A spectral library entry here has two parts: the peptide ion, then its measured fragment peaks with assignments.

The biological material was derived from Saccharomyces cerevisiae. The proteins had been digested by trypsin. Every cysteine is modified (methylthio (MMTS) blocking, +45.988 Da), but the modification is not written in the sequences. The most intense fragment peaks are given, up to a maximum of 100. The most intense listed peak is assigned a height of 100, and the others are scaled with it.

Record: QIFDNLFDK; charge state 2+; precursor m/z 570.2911
101.071 [8] "a(1)"
104.053 [2]
110.072 [6]
120.081 [100] "imm(F)"
129.066 [15]
129.103 [20] "y(1)-H2O"
130.087 [13] "y(1)-NH3"
136.077 [11]
147.113 [24] "y(1)"
155.119 [4]
159.093 [3]
159.113 [3]
169.134 [6]
173.130 [2]
175.087 [18]
175.120 [4]
185.057 [7]
189.088 [4]
196.145 [34]
197.129 [46]
199.109 [5]
199.182 [2]
200.141 [4] "int NL-CO"
203.068 [5]
203.123 [3]
204.135 [3]
214.156 [44] "a(2)"
217.082 [2]
221.093 [43]
224.141 [10] "b(2)-H2O"
225.099 [3]
225.125 [4] "b(2)-NH3"
226.120 [4]
227.104 [20]
227.177 [3]
228.136 [5] "int NL"
230.078 [5] "int DN"
231.063 [4]
231.116 [2]
235.108 [7] "int FD-CO"
242.152 [5] "b(2)"
244.131 [7] "y(2)-H2O"
245.114 [2] "y(2)-NH3"
248.140 [3]
262.142 [28] "y(2)"
263.072 [2]
263.105 [11] "int FD"
263.140 [2]
290.114 [6]
308.126 [18]
326.176 [7]
328.117 [2]
343.163 [6] "int DNL"
371.209 [2] "b(3)-H2O"
372.194 [2] "b(3)-NH3"
376.191 [2] "y(6)++"
377.148 [17] "int FDN"
378.139 [2]
409.210 [26] "y(3)"
439.148 [2]
445.214 [2]
449.724 [3] "y(7)++"
454.233 [5]
455.195 [2]
457.157 [8]
462.238 [8]
473.209 [4]
486.236 [8] "b(4)-H2O"
487.230 [3]
490.228 [9]
522.297 [9] "y(4)"
547.795 [4]
556.230 [3]
561.289 [23] "precursor-H2O++"
565.242 [3]
583.259 [2]
587.744 [3]
592.272 [3]
600.280 [16] "b(5)-H2O"
619.313 [3] "y(5)-NH3"
636.339 [24] "y(5)"
685.370 [4]
689.307 [3]
713.365 [13] "b(6)-H2O"
714.359 [9]
716.326 [2]
734.338 [5] "y(6)-NH3"
751.365 [36] "y(6)"
753.352 [2]
762.338 [2]
801.363 [4]
860.429 [3] "b(7)-H2O"
880.431 [2] "y(7)-H2O"
881.419 [4] "y(7)-NH3"
898.434 [51] "y(7)"
908.445 [3]
909.427 [3]
914.444 [6]
975.454 [7] "b(8)-H2O"
1011.520 [5] "y(8)"
Posterior probability: 99%